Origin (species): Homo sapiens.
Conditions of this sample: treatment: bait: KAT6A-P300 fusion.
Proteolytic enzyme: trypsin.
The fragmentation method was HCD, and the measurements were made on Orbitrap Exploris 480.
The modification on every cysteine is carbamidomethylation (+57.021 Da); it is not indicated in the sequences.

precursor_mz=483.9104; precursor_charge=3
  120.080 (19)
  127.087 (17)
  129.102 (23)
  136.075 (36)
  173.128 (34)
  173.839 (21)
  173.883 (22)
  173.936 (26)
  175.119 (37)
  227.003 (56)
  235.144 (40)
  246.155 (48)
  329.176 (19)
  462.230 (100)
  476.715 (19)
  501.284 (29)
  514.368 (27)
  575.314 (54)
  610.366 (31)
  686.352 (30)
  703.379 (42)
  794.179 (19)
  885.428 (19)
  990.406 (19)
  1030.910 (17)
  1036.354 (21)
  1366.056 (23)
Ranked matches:
1) CKLVMDQISEAR	near certain, 98%
Elemental formula: C59H104N18O20S2
Monoisotopic mass: 1448.7116 Da
Precursor error: -1.5 ppm
Protein match: Histone deacetylase complex subunit SAP130 (SAP130, Q9H0E3)
Protein's organism: Homo sapiens
Measured neutral mass: 1448.709 Da
Order not fixed by the main ion series: C1-V4, M5-Q7, S9-E10
What each peak is:
y1 175.119
y2 246.155
y4 462.230
b4 501.284
y5 575.314
y6-NH3 686.352